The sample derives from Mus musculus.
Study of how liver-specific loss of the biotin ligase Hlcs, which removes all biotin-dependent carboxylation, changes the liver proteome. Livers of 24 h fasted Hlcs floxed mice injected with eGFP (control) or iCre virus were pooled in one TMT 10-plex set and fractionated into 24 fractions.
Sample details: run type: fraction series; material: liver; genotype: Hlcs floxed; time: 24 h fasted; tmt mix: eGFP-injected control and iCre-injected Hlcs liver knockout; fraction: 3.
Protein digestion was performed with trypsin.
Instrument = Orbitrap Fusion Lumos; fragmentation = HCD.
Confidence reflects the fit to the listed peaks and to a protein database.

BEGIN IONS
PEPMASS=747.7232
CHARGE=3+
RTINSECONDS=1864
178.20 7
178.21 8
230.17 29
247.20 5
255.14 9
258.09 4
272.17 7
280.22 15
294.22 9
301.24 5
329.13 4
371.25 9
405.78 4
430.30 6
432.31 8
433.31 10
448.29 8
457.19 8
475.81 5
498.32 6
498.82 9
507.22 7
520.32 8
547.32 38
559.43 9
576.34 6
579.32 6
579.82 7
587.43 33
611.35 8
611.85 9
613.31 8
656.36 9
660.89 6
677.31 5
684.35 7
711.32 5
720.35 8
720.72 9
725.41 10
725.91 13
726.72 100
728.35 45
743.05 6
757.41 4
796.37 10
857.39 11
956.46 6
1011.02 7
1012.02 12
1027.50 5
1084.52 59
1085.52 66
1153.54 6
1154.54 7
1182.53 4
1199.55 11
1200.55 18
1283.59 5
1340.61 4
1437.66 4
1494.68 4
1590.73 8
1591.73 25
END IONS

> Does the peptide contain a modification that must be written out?
Modified: yes (a TMT 6/10/11-plex tag on the N-terminus, a TMT 6/10/11-plex tag on K1, oxidation on M6, deamidation on N7 and carbamidomethylation on C13).

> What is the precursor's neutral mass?
Take the m/z, subtract 1.00728, multiply what remains by 3, and you get 2240.148 Da.

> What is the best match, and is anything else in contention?
(+229.16)-K(+229.16)PGPGM(+15.99)N(+0.98)GAVEPC(+57.02)AQPR - probable

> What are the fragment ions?
230.17 = whole tag, 255.14 = y2-NH3, 272.17 = y2, 294.22 = b1²⁺, 329.13 = internal PC(+57.02)A, 371.25 = b3²⁺, 448.29 = b5²⁺, 457.19 = internal PC(+57.02)AQ, 559.43 = a1, 579.32 = b7²⁺, 579.82 = b7²⁺ M+1, 587.43 = b1, 711.32 = y6-NH3, 728.35 = y6, 757.41 = b11²⁺, 857.39 = y7, 956.46 = y8, 1027.50 = y9, 1084.52 = y10, 1085.52 = y10 M+1, 1199.55 = y11, 1590.73 = y16-CH4SO

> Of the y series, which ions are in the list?
y2, y6, y7, y8, y9, y10 and y11.

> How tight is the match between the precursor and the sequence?
Compared with the calculated m/z (747.7222), the error amounts to +1.3 ppm.

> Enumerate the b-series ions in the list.
b1, b3, b5, b7 and b11.